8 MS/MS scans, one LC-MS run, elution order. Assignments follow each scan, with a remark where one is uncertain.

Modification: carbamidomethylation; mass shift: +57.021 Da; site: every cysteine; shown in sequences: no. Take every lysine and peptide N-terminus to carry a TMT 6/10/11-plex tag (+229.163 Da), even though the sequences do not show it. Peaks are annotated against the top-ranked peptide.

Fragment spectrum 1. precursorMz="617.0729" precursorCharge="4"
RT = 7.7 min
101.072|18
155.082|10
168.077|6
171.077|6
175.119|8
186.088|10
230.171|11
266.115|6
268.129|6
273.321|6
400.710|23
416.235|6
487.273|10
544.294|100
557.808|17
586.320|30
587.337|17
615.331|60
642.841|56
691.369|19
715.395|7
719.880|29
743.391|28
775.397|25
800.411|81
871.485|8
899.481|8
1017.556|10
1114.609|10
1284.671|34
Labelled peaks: 175.119 is y1+ +R | 1017.556 is y7+ | 1114.609 is y8+ +P | 557.808 is y8++ | 586.320 is y9++ +G | 1284.671 is y10+ +P[Oxidation] | 642.841 is y10++ | 691.369 is y11++ +P | 719.880 is y12++ +G | 416.235 is b2+ +GE | 487.273 is b3+ +A | 544.294 is b4+ +G | 615.331 is b5+ +A | 743.391 is b6+ +Q | 800.411 is b7+ +G | 899.481 is b8+ +V | 775.397 is y13-NH3++ | 587.337 is a5+ | 715.395 is a6+ | 871.485 is a8+ | 155.082 is internal-GP | 171.077 is internal-P[Oxidation]G | 186.088 is internal-QG | 268.129 is internal-GPP[Oxidation] | 101.072 is imm(Q) | 230.171 is intact tag
Candidates:
1. GEAGAQGVQGPP[Oxidation]GPP[Oxidation]GEEGKR [0.75]
2. other [0.25]

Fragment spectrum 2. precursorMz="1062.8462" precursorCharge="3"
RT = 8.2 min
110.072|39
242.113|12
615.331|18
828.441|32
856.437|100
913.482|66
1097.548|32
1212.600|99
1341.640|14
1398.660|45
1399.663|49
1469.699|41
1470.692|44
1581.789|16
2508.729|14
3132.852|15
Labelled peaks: 913.482 is y10+ | 1212.600 is y13+ +P[Oxidation]GE | 1341.640 is y14+ +E | 1398.660 is y15+ +G | 1469.699 is y16+ +A | 615.331 is b5+ | 856.437 is b8+ +P[Oxidation]GA | 1097.548 is b11+ +P[Oxidation]GA | 828.441 is a8+ | 242.113 is internal-PSG | 110.072 is imm(H) | 1399.663 is y15+ iso1 | 1470.692 is y16+ iso1
Candidates:
1. GPSGSP[Oxidation]GAP[Oxidation]GAQGLQGHAGEP[Oxidation]GEP[Oxidation]GQAGAIGAR [0.40]
2. other [0.60]

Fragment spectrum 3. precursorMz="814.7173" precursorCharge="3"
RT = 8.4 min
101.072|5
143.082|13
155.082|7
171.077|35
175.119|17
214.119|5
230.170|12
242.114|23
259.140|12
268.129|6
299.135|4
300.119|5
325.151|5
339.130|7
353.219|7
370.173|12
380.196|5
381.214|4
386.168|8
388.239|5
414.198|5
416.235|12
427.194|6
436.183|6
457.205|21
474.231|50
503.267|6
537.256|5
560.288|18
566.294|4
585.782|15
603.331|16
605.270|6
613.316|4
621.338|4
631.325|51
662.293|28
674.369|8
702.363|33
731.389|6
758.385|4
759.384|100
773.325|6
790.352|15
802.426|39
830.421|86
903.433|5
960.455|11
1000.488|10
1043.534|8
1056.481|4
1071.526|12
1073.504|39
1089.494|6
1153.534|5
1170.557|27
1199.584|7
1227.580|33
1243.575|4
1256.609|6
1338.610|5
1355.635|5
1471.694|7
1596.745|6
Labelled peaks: 175.119 is y1+ +R | 474.231 is y4+ +P[Oxidation]GE | 605.270 is y5+ +M | 662.293 is y6+ +G | 790.352 is y7+ +Q | 903.433 is y8+ +L | 960.455 is y9+ +G | 1073.504 is y10+ +P[Oxidation] | 537.256 is y10++ | 1243.575 is y12+ +GP[Oxidation] | 416.235 is b2+ +GE | 503.267 is b3+ +S | 560.288 is b4+ +G | 631.325 is b5+ +A | 702.363 is b6+ +A | 759.384 is b7+ +G | 830.421 is b8+ +A | 1000.488 is b10+ +P[Oxidation]G | 1071.526 is b11+ +A | 1199.584 is b12+ +Q | 1256.609 is b13+ +G | 457.205 is y4-NH3+ | 773.325 is y7-NH3+ | 1056.481 is y10-NH3+ | 613.316 is b5-H2O+ | 388.239 is a2+ | 603.331 is a5+ | 674.369 is a6+ | 731.389 is a7+ | 802.426 is a8+ | 1043.534 is a11+ | 143.082 is internal-AA | 171.077 is internal-P[Oxidation]G | 242.114 is internal-GAP[Oxidation] | 299.135 is internal-QGP[Oxidation] | 300.119 is internal-P[Oxidation]GE | 370.173 is internal-P[Oxidation]GAQ | 427.194 is internal-P[Oxidation]GAQG | 101.072 is imm(Q) | 230.170 is intact tag
Candidates:
1. GESGAAGAP[Oxidation]GAQGP[Oxidation]P[Oxidation]GLQGMP[Oxidation]GER [0.75]
2. other [0.25]

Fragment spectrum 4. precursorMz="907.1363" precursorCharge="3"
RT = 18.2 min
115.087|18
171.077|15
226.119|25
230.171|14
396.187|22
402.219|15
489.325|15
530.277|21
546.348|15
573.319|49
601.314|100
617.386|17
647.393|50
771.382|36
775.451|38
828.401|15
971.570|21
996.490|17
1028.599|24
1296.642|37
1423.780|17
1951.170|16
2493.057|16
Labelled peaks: 489.325 is y2+ +P[Oxidation]K | 546.348 is y3+ +G | 647.393 is y4+ +T | 775.451 is y6+ +GA | 971.570 is y8+ +PV | 1028.599 is y9+ +G | 1423.780 is y13+ | 402.219 is b2+ +GD | 530.277 is b4+ +AG | 601.314 is b5+ +A | 771.382 is b7+ +P[Oxidation]G | 996.490 is b10+ +PAG | 1296.642 is b14+ | 573.319 is a5+ | 171.077 is internal-P[Oxidation]G | 226.119 is internal-PQ | 396.187 is internal-P[Oxidation]GPQ | 230.171 is intact tag
Candidates:
1. GDAGAP[Oxidation]GPAGATGAP[Oxidation]GPQGPVGATGP[Oxidation]K [0.35]
2. other [0.65]

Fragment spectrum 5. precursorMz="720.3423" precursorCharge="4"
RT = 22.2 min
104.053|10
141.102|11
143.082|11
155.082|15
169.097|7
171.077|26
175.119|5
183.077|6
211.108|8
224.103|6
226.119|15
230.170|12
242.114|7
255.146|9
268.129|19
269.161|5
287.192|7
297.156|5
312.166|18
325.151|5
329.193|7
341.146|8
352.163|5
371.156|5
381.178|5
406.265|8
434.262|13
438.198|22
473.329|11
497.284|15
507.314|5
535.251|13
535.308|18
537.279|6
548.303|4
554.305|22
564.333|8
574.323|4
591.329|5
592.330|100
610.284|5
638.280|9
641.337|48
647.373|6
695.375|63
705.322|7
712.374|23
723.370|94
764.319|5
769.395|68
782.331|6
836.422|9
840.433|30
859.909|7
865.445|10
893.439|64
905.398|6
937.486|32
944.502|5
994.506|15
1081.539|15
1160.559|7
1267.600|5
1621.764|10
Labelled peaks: 175.119 is y1+ +R | 329.193 is y3+ +GP | 497.284 is y5+ +PA | 554.305 is y6+ +G | 641.337 is y7+ +S | 712.374 is y8+ +A | 769.395 is y9+ +G | 840.433 is y10+ +A | 937.486 is y11+ +P | 994.506 is y12+ +G | 1081.539 is y13+ +S | 1267.600 is y15+ +GE | 1621.764 is y19+ | 859.909 is y20++ +P | 287.192 is b1+ +G | 434.262 is b2+ +F | 535.308 is b3+ +T | 592.330 is b4+ +G | 723.370 is b5+ +M | 836.422 is b6+ +P[Oxidation] | 893.439 is b7+ +G | 1160.559 is b10+ +PP[Oxidation]G | 255.146 is y2-NH3+ | 312.166 is y3-NH3+ | 537.279 is y6-NH3+ | 574.323 is b4-H2O+ | 406.265 is a2+ | 507.314 is a3+ | 564.333 is a4+ | 695.375 is a5+ | 865.445 is a7+ | 141.102 is internal-PA-CO | 143.082 is internal-P[Oxidation]G-CO | 155.082 is internal-GP | 169.097 is internal-PA | 171.077 is internal-P[Oxidation]G | 211.108 is internal-PP[Oxidation] | 224.103 is internal-GPS-H2O | 226.119 is internal-GPA | 242.114 is internal-GPS | 268.129 is internal-P[Oxidation]GP | 297.156 is internal-PAGA | 325.151 is internal-GPP[Oxidation]G | 371.156 is internal-PSGE | 381.178 is internal-P[Oxidation]GPP[Oxidation] | 438.198 is internal-P[Oxidation]GPP[Oxidation]G | 535.251 is internal-P[Oxidation]GPP[Oxidation]GP | 104.053 is imm(M) | 230.170 is intact tag
Candidates:
1. GFTGMP[Oxidation]GPP[Oxidation]GPP[Oxidation]GPSGESGPAGASGPAGPR [0.65]
2. other [0.35]

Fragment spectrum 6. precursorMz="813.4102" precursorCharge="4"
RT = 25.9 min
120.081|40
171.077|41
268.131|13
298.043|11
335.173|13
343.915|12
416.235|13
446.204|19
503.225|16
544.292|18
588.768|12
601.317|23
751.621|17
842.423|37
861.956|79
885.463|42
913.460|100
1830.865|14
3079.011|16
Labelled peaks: 861.956 is y16++ | 416.235 is b2+ +GE | 544.292 is b3+ +Q | 601.317 is b4+ +G | 842.423 is b7+ +PSG | 913.460 is b8+ +A | 885.463 is a8+ | 171.077 is internal-P[Oxidation]G | 268.131 is internal-P[Oxidation]GP | 446.204 is internal-P[Oxidation]GFQ | 503.225 is internal-P[Oxidation]GFQG | 120.081 is imm(F)
Candidates:
1. GEQGPSGAP[Oxidation]GFQGLP[Oxidation]GPAGPVGEAGKP[Oxidation]GDR [0.30]
2. other [0.70]

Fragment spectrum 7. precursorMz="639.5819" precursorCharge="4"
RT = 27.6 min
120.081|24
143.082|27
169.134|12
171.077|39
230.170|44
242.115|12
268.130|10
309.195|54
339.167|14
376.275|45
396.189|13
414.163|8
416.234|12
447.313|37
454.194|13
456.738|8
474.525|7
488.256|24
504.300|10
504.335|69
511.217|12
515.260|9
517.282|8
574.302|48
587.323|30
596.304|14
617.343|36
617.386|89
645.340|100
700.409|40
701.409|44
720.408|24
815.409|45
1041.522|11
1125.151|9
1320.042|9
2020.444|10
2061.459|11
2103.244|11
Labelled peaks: 376.275 is y1+ +K | 447.313 is y2+ +A | 504.335 is y3+ +G | 617.386 is y4+ +P[Oxidation] | 309.195 is y4++ | 416.234 is b2+ +GE | 517.282 is b3+ +T | 574.302 is b4+ +G | 645.340 is b5+ +A | 815.409 is b7+ +P[Oxidation]G | 617.343 is a5+ | 143.082 is internal-P[Oxidation]G-CO | 171.077 is internal-P[Oxidation]G | 242.115 is internal-GAP[Oxidation] | 268.130 is internal-P[Oxidation]GP | 339.167 is internal-AP[Oxidation]GP | 396.189 is internal-P[Oxidation]GPAG | 414.163 is internal-P[Oxidation]GADG | 454.194 is internal-PP[Oxidation]GAD | 511.217 is internal-PP[Oxidation]GADG | 120.081 is imm(F) | 230.170 is intact tag
Candidates:
1. GETGAP[Oxidation]GPAGFAGPP[Oxidation]GADGLP[Oxidation]GAK [0.35]
2. other [0.65]

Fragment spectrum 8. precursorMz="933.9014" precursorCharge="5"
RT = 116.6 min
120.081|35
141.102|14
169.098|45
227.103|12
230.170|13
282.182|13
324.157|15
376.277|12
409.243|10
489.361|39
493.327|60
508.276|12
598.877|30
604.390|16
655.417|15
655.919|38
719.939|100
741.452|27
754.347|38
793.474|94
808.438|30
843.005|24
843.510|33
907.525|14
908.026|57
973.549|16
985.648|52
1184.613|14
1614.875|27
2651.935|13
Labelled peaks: 376.277 is y1+ +K | 489.361 is y2+ +L | 604.390 is y3+ +D | 741.452 is y4+ +H | 1614.875 is y12+ | 1184.613 is y19++ | 985.648 is b5+ | 493.327 is b5++ | 598.877 is b7++ +PN | 655.417 is b8++ +L | 719.939 is b9++ +E | 793.474 is b10++ +F | 843.005 is b11++ +V | 907.525 is b12++ +E | 508.276 is y6-H2O++ | 141.102 is internal-PA-CO | 169.098 is internal-PA | 227.103 is internal-PE | 282.182 is internal-PAL | 324.157 is internal-PPE | 120.081 is imm(F) | 230.170 is intact tag | 655.919 is b8++ iso1 | 843.510 is b11++ iso1 | 908.026 is b12++ iso1
Candidates:
1. KLIGDPNLEFVEMPALAPPEIAMDPTLAAQYEHDLK via the M+1 peak [0.90]
PTMs: only the fixed ones
Chemical formula: C204[13C]12H342N45[15N]3O61S2
Matched intensity: 88%
Species: Danio rerio
Order not fixed by the main ion series: K1-D5, P6-N7, M13-A17, P18-D24, P25-E32

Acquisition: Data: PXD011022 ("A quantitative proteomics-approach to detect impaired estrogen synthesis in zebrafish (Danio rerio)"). organism=Danio rerio. Recorded for this sample: material: testis; time: 21 days exposure. The protease here was trypsin. MS instrument: Q Exactive.